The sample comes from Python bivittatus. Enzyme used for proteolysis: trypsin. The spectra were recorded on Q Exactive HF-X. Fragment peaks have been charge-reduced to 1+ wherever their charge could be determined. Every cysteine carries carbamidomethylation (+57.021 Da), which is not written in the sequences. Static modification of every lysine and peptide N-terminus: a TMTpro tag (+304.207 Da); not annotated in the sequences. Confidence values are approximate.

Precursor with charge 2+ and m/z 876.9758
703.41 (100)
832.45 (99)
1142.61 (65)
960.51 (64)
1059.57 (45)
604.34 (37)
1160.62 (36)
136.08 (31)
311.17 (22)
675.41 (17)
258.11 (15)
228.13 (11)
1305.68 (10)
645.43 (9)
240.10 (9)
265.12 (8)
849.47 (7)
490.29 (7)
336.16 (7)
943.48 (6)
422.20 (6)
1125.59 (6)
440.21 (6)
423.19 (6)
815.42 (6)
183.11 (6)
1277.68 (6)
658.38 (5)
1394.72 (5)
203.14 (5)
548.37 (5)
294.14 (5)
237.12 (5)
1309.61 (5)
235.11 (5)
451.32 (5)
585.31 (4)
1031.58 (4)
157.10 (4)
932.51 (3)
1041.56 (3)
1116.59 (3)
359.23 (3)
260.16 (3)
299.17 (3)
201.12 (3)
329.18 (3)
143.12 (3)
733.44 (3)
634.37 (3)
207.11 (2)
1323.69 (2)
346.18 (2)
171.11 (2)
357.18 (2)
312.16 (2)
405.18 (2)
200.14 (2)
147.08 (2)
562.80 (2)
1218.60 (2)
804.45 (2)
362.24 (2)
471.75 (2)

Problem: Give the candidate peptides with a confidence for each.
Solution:
1) GQNVEQVTYAVGAL (prob. 99%)

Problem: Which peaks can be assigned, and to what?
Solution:
203.14: y2+
260.16: y3+
359.23: y4+
362.24: b1+
490.29: b2+
604.34: b3+
703.41: b4+
832.45: b5+
960.51: b6+
1059.57: b7+
1160.62: b8+
1323.69: b9+
1394.72: b10+
815.42: b5-NH3+
943.48: b6-NH3+
1041.56: b7-H2O+
1142.61: b8-H2O+
1305.68: b9-H2O+
675.41: a4+
804.45: a5+
932.51: a6+
1031.58: a7+
143.12: int. AV-CO
157.10: int. VG
171.11: int. AV
183.11: int. VT-H2O
200.14: int. QV-CO
201.12: int. VT
207.11: int. YA-CO
228.13: int. QV
235.11: int. YA
237.12: int. TY-CO
240.10: int. EQ-H2O
258.11: int. EQ
265.12: int. TY
299.17: int. AVGA
311.17: int. QVT-H2O
329.18: int. QVT
336.16: int. TYA
357.18: int. VEQ
136.08: immonium Y

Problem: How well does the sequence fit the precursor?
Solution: Since the calculated m/z is 876.9762, the error works out to -0.5 ppm.